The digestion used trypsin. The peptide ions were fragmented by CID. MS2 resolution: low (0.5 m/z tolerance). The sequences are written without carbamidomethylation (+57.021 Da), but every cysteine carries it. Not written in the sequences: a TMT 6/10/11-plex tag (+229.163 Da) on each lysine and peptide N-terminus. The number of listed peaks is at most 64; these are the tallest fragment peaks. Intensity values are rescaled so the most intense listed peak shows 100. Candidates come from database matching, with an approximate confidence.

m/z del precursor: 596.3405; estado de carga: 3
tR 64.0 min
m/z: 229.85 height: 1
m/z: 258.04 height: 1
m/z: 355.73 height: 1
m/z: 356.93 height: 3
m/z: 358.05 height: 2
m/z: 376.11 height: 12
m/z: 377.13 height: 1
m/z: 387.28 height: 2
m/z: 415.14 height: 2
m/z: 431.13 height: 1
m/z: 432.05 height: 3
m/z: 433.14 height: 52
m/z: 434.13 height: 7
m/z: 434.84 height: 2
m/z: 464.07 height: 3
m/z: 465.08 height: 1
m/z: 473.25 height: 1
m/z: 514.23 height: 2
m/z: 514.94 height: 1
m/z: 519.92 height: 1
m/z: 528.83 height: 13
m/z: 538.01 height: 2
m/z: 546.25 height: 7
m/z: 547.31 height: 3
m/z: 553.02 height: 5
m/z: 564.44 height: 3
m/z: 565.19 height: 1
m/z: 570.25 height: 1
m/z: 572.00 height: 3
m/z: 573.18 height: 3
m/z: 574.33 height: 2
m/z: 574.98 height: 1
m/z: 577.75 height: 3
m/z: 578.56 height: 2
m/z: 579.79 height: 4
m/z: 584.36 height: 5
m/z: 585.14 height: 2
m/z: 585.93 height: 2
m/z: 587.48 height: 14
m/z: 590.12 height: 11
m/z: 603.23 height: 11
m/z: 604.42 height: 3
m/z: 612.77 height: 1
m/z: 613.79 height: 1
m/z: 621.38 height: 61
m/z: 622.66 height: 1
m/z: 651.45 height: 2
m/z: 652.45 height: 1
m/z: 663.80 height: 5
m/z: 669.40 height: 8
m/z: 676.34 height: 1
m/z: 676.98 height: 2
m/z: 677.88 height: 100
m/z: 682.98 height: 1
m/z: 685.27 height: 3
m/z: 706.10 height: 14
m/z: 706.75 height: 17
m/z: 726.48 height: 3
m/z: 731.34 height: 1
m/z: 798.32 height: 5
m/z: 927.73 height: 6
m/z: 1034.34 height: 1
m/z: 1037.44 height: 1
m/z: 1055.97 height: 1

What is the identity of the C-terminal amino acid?
Lysine (K)

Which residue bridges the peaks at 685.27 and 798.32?
Spacing 113.05 -> leucine or isoleucine (L/I), residue mass 113.08.

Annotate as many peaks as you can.
376.11,y(1) +K
433.14,y(2) +G
546.25,y(3) +L
603.23,y(4) +G
587.48,y(9) 2+
685.27,b(4)
798.32,b(5) +L
464.07,b(6) 2+ +E
528.83,b(7) 2+ +E
621.38,b(9) 2+ +QG
677.88,b(10) 2+ +L
415.14,y(2)-H2O
706.10,b(11) 2+ or y(11)-H2O 2+
590.12,p-H2O 3+
377.13,y(1) 13C
434.13,y(2) 13C
547.31,y(3) 13C
604.42,y(4) 13C

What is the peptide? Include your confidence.
QQQALEEQGLGK (99%)

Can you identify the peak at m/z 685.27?
m/z 685.27 is assigned as b(4), that is, the first 4 residues (QQQA), charge 1+.

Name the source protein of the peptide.
Calmodulin-regulated spectrin-associated protein 1 (Camsap1, A2AHC3, Mus musculus), residues 1330 to 1341.

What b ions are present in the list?
b4, b5, b6, b7, b9 and b10.

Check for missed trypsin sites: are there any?
None were missed.